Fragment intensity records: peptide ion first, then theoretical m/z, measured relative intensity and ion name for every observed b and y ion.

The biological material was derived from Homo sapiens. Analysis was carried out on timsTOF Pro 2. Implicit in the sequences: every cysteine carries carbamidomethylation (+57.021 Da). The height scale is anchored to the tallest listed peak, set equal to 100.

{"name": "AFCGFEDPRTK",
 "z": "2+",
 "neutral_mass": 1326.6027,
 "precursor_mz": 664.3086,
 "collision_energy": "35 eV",
 "mz_array": [248.160,379.143,436.165,501.314,583.233,616.341,745.384,827.303,892.452,949.474,1080.457,1109.504],
 "intensity_array": [7,7,21,100,8,9,13,19,24,27,11,7],
 "annotation": ["y2","b3","b4","y4","b5","y5","y6","b7","y7","y8","b9","y9"]}

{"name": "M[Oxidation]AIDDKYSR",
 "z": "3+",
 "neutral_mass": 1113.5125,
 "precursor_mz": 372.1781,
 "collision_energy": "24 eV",
 "mz_array": [262.151,334.672,425.214,447.191,553.309,668.336,783.363],
 "intensity_array": [100,45,57,55,22,47,62],
 "annotation": ["y2","y5++","y3","b4","y4","y5","y6"]}

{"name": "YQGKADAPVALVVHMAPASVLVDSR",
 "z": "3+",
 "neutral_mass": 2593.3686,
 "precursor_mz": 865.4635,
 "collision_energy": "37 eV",
 "mz_array": [262.151,377.178,501.256,548.283,557.798,589.330,607.332,641.832,656.867,688.399,691.366,725.396,790.916,826.435,846.468,931.022,943.521,966.540,1001.505,1014.558,1059.572,1060.072,1109.606,1114.589,1145.598,1152.131,1167.120,1282.657],
 "intensity_array": [29,22,78,34,51,37,51,75,35,23,48,24,80,59,61,11,43,42,37,12,27,100,10,10,20,44,11,49],
 "annotation": ["y2","y3","b10++","b5","b11++","y5","b12++","y12++","b13++","y6","y13++","b14++","b15++","b16++","y8","y18++","y9","y19++","b10","y10","y21++","b21++","b22++","b11","y11","y23++","b23++","y12"]}

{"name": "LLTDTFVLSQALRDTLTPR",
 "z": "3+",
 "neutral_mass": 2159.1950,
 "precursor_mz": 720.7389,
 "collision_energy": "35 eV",
 "mz_array": [328.223,521.804,544.298,587.351,685.891,735.425,790.435,808.960,859.483,967.521,1024.063],
 "intensity_array": [97,100,18,77,35,40,65,42,18,97,92],
 "annotation": ["b3","y9++","b5","y5","y12++","y13++","b7","y14++","y15++","y17++","y18++"]}

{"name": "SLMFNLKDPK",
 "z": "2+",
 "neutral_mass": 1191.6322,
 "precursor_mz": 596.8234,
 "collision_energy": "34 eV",
 "mz_array": [201.123,244.166,332.164,593.275,600.372,861.483,992.523],
 "intensity_array": [51,14,100,75,14,47,13],
 "annotation": ["b2","y2","b3","b5","y5","y7","y8"]}

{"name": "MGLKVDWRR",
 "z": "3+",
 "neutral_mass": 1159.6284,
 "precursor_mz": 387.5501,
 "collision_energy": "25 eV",
 "mz_array": [259.153,366.201,430.248,430.248,486.791,515.301,517.299,529.317,644.344],
 "intensity_array": [70,22,26,87,26,100,31,30,57],
 "annotation": ["y3++","y5++","b4","y6++","y7++","y8++","y3","b5","b6"]}

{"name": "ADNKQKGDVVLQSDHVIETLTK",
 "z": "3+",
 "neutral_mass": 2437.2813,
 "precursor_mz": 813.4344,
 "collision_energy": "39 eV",
 "mz_array": [248.160,301.114,361.245,429.209,462.292,470.777,478.743,528.278,528.290,557.268,571.806,591.335,635.836,648.849,685.363,692.378,704.419,741.912,749.878,791.446,803.487,818.408,848.959,867.942,877.470,940.546,941.518,956.480,989.005,1005.547,1039.529,1055.548,1055.573,1096.071,1142.605,1146.595,1168.632,1184.129,1270.664,1383.748],
 "intensity_array": [64,53,69,38,50,51,51,38,46,18,79,81,51,53,39,36,94,31,19,69,36,33,35,29,35,43,83,35,15,31,31,15,68,28,50,31,14,14,100,35],
 "annotation": ["y2","b3","y3","b4","y4","y8++","b9++","b10++","y9++","b5","y10++","y5","y11++","b12++","b6","y12++","y6","y13++","b14++","y14++","y7","b15++","y15++","b16++","y16++","y8","y17++","b9","b18++","y18++","b19++","b10","y9","b20++","y10","b21++","b11","y21++","y11","y12"]}

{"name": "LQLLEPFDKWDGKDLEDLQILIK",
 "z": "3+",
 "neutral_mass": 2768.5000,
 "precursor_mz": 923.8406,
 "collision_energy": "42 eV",
 "mz_array": [242.150,355.234,373.281,468.318,486.292,486.365,597.361,692.906,694.413,727.508,750.419,785.917,841.482,842.535,899.972,907.507,965.020,971.577,1022.007,1078.549,1084.661,1087.081,1151.602,1199.120,1208.144,1255.662,1264.686,1312.205,1384.805,1499.832,1685.853],
 "intensity_array": [15,97,73,62,27,15,35,69,99,15,80,31,16,14,72,55,95,35,14,35,34,100,34,47,32,61,34,15,64,55,35],
 "annotation": ["b2","b3","y3","b4","y8++","y4","b5","y12++","b6","y6","y13++","b13++","b7","y7","b15++","y15++","y16++","y8","b17++","b18++","y9","y18++","y19++","b20++","y20++","b21++","y21++","b22++","y12","y13","b14"]}

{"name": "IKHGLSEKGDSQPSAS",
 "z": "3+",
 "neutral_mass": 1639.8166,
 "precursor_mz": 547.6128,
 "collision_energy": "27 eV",
 "mz_array": [242.186,318.695,361.172,379.245,447.264,533.288,549.351,576.804,603.286,636.383,640.833,689.360,700.326,732.876,764.374,765.425,768.394,1065.569,1205.564],
 "intensity_array": [15,23,35,18,10,42,24,27,4,11,100,11,23,17,15,10,10,11,16],
 "annotation": ["b2","b6++","y4","b3","b8++","b10++","b5","b11++","y12++","b6","b12++","b13++","y14++","b14++","y15++","b7","b15++","b10","y12"]}

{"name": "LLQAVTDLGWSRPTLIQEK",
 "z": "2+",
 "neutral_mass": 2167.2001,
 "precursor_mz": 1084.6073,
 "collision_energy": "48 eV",
 "mz_array": [276.155,355.234,404.214,426.271,517.298,525.340,626.387,741.414,854.498,1071.616,1314.716,1340.732,1427.801],
 "intensity_array": [36,100,14,39,15,14,96,15,65,31,28,15,15],
 "annotation": ["y2","b3","y3","b4","y4","b5","b6","b7","b8","y9","y11","b12","y12"]}

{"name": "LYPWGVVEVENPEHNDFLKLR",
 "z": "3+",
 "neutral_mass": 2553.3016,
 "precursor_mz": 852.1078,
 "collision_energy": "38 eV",
 "mz_array": [277.155,521.793,617.308,634.841,676.450,691.862,870.439,919.973,998.018,1042.579,1091.058,1139.584],
 "intensity_array": [11,91,14,57,43,59,12,12,100,29,47,11],
 "annotation": ["b2","y8++","b5","y10++","y5","y11++","y14++","y15++","y17++","y8","y18++","y19++"]}

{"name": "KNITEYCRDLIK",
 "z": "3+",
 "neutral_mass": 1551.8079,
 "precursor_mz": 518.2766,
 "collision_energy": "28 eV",
 "mz_array": [356.229,373.281,457.277,484.255,488.308,533.261,586.320,590.774,599.300,644.409,647.316,655.842,703.858,712.864,749.383,804.440,967.503,1096.546,1180.542,1197.593,1293.626],
 "intensity_array": [44,73,43,100,56,29,16,58,77,15,71,85,35,78,13,27,13,15,14,48,14],
 "annotation": ["b3","y3","b4","y7++","y4","b8++","b5","b9++","y9++","y5","b10++","y10++","b11++","y11++","b6","y6","y7","y8","b9","y9","b10"]}